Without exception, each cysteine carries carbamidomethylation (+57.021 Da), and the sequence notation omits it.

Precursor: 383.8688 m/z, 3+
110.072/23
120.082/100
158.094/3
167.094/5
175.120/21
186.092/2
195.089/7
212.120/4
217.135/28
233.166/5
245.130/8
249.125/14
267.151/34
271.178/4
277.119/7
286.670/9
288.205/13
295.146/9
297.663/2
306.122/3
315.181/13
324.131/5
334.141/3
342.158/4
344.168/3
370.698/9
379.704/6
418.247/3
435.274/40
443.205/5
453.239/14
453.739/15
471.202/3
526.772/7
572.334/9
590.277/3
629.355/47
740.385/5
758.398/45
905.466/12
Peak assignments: F immonium 120.08 | y5 629.36 | y6 758.40 | y3 435.27 | internal FF-CO 267.15 | a2 217.14 | H immonium 110.07 | y1 175.12 | y7++ M+1 453.74 | y7++ 453.24 | internal FE-CO 249.13 | y2 288.21 | y5++ 315.18 | y7 905.47 | y4++ 286.67 | y6-H2O++ 370.70 | internal FF 295.15 | y4 572.33 | b2 245.13 | internal GH 195.09 | internal FE 277.12 | y8++ 526.77 | y6++ 379.70 | y6-H2O 740.39 | internal GH-CO 167.09 | internal EGH 324.13 | internal GHF 342.16 | y2-NH3 271.18 | internal EGH-H2O 306.12 | internal FEG 334.14 | y3-NH3 418.25 | internal FEGH 471.20 | y1-NH3 158.09
Best match: PFFEGHFLR
Confidence in the match: 99%
Calculated mass: 1148.5767 Da
Bond coverage: 8 of 8
From protein: FHF complex subunit HOOK-interacting protein 2B (FHIP2B, Q86V87)
Position in protein: 597-605
Protein's organism: Homo sapiens
Measured neutral mass: 1148.585 Da

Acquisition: The sample comes from Homo sapiens. The proteins underwent trypsin digestion. Ion dissociation was performed by HCD.